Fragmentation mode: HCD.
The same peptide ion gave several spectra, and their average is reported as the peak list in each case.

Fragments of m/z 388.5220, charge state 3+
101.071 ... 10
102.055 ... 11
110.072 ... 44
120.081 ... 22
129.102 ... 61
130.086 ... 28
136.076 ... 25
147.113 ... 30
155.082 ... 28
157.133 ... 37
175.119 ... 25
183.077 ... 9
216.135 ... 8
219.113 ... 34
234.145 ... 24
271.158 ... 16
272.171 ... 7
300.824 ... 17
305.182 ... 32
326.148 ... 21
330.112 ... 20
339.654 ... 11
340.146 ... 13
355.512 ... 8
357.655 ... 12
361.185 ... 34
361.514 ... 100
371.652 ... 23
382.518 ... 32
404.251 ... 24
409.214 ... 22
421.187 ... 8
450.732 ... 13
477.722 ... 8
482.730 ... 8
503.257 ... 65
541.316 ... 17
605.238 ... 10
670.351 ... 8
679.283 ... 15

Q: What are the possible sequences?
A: QAM[Oxidation]FEHVASK (99%)

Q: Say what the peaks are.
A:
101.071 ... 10 a1
102.055 ... 11 E immonium
110.072 ... 44 H immonium
120.081 ... 22 F immonium
129.102 ... 61 y1-H2O
130.086 ... 28 y1-NH3
136.076 ... 25 ?
147.113 ... 30 y1
155.082 ... 28 ?
157.133 ... 37 ?
175.119 ... 25 ?
183.077 ... 9 b2-NH3
216.135 ... 8 y2-H2O
219.113 ... 34 ?
234.145 ... 24 y2
271.158 ... 16 y5^2+
272.171 ... 7 ?
300.824 ... 17 ?
305.182 ... 32 y3
326.148 ... 21 ?
330.112 ... 20 b3-NH3
339.654 ... 11 ?
340.146 ... 13 ?
355.512 ... 8 ?
357.655 ... 12 ?
361.185 ... 34 ?
361.514 ... 100 ?
371.652 ... 23 b6-H2O^2+
382.518 ... 32 precursor-H2O^3+
404.251 ... 24 y4
409.214 ... 22 y7^2+
421.187 ... 8 b7-H2O^2+
450.732 ... 13 y8-CH4SO^2+
477.722 ... 8 ?
482.730 ... 8 y8^2+
503.257 ... 65 ?
541.316 ... 17 y5
605.238 ... 10 b5-H2O
670.351 ... 8 y6
679.283 ... 15 ?

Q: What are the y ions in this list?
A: y1, y2, y3, y4, y5, y6, y7 and y8.

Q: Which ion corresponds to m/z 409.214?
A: The ion observed at m/z 409.214 is y7^2+. It represents the last 7 residues (FEHVASK), charge 2+.